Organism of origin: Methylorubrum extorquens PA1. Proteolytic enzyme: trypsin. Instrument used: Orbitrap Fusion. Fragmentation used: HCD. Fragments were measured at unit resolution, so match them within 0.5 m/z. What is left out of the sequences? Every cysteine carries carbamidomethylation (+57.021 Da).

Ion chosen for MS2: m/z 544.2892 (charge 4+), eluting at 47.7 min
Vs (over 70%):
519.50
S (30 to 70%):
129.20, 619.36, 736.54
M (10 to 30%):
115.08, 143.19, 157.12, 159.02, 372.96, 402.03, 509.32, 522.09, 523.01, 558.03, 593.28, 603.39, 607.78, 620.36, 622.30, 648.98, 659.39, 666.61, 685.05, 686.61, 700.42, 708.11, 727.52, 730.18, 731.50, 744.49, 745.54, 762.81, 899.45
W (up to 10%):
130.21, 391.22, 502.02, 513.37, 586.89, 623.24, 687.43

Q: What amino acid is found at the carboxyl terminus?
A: K, lysine.

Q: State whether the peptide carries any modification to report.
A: No modifications to list.

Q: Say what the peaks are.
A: 586.89 is y10++, 622.30 is y11++, 686.61 is y12++, 730.18 is y13++, 519.50 is y14+++, 391.22 is b3+, 619.36 is b5+, 502.02 is b9++, 666.61 is b12++, 129.20 is a1+ or y1-H2O+, 744.49 is y6+ or b14++, 159.02 is imm W, 620.36 is b5+ isotope

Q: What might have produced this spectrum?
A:
#1 RYAIDPSKAEAEVGWRPTK	firm, 99%